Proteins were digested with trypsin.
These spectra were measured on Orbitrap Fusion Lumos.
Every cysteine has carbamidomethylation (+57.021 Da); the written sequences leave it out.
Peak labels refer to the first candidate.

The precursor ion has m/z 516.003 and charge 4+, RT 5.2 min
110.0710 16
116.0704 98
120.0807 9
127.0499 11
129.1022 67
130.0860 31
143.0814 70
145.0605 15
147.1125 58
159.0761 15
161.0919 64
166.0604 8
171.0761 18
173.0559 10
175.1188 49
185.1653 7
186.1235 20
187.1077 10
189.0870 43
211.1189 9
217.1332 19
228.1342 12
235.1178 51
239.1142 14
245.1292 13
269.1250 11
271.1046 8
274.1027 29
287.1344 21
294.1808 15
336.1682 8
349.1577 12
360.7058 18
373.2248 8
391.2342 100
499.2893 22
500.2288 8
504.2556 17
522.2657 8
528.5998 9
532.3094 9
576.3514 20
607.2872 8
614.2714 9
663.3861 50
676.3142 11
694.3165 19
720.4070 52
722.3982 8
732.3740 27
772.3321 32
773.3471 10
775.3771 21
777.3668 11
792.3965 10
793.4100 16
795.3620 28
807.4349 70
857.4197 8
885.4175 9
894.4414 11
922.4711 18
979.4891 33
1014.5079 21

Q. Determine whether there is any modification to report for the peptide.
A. No.

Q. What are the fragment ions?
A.
147.1125: y(1) +K
294.1808: y(2) +F
391.2342: y(3) +P
576.3514: y(5) +GK
663.3861: y(6) +S
720.4070: y(7) +G
360.7058: y(7)^2
807.4349: y(8) +S
922.4711: y(9) +D
979.4891: y(10) +G
189.0870: b(2) +ST
694.3165: b(7)
795.3620: b(8) +T
129.1022: y(1)-H2O
130.0860: y(1)-NH3
373.2248: y(3)-H2O
792.3965: y(16)-H2O^2
171.0761: b(2)-H2O
676.3142: b(7)-H2O
161.0919: a(2)
127.0499: internal-SG-H2O
145.0605: internal-SG
159.0761: internal-TG
173.0559: internal-GD
186.1235: internal-GK
187.1077: internal-SV
211.1189: internal-HT-CO
217.1332: internal-PF-CO
235.1178: internal-PH
239.1142: internal-HT
245.1292: internal-PF
274.1027: internal-TGD
336.1682: internal-PHT
522.2657: internal-PHTSV
110.0710: immonium H
120.0807: immonium F

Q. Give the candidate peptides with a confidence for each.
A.
* STGDVPHTSVTGDSGSGKPFK (99%)